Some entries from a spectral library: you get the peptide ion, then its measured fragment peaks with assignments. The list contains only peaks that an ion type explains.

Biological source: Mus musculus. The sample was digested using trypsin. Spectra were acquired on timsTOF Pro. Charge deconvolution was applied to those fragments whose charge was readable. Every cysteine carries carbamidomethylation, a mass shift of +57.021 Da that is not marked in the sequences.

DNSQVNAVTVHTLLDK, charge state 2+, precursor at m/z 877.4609
427.155[3] = b4-18
445.165[2] = b4
572.327[2] = y5-17
655.372[2] = y12^2
726.413[6] = y6
825.478[2] = y7
926.528[9] = y8
1025.589[3] = y9
1096.646[3] = y10
1210.685[4] = y11
1507.820[23] = y14-17
1524.840[100] = y14
Confidence: 99%

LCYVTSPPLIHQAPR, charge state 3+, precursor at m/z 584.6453
304.663[3] = y5^2
466.282[4] = y8^2
471.267[3] = y4
536.250[2] = b4
608.327[15] = y5
721.406[5] = y6
931.552[11] = y8
1028.599[100] = y9
1115.641[16] = y10
1216.681[13] = y11
1315.737[5] = y12
1478.809[5] = y13
Confidence: 99%